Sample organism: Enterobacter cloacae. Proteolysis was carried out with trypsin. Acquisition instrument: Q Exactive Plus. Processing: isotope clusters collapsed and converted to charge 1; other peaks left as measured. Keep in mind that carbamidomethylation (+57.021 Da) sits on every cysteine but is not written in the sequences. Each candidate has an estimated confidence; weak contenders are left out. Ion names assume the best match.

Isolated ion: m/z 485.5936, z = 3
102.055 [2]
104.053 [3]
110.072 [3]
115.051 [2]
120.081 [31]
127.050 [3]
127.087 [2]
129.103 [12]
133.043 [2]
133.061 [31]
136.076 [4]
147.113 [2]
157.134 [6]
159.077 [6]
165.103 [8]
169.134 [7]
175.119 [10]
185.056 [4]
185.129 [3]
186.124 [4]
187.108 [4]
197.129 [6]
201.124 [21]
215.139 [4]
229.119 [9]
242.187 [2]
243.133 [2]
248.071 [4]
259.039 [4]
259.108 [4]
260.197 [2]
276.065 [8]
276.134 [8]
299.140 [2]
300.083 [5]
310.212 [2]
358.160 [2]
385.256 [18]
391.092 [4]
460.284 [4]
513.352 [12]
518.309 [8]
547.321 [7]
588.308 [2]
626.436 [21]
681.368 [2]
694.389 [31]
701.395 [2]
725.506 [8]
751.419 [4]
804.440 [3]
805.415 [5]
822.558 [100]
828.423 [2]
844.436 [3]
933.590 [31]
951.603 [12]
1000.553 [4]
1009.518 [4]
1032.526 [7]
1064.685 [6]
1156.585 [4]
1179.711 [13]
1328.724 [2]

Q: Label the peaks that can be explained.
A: {"175.119": "y1 +R", "385.256": "y3 +PI", "513.352": "y4 +K", "626.436": "y5 +L", "725.506": "y6 +V", "822.558": "y7 +P", "951.603": "y8 +E", "1064.685": "y9 +I", "1179.711": "y10 +D", "276.065": "b2 +DC", "391.092": "b3 +D", "933.590": "y8-H2O", "248.071": "a2", "169.134": "internal-PV-CO", "197.129": "internal-PV", "201.124": "internal-DI-CO", "215.139": "internal-IE-CO", "229.119": "internal-DI", "242.187": "internal-LK", "243.133": "internal-IE", "310.212": "internal-PVL", "358.160": "internal-DIE", "102.055": "Imm-E", "133.043": "Imm-C(cam)"}

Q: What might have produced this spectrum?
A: DCDIEPVLKPIR
How sure: high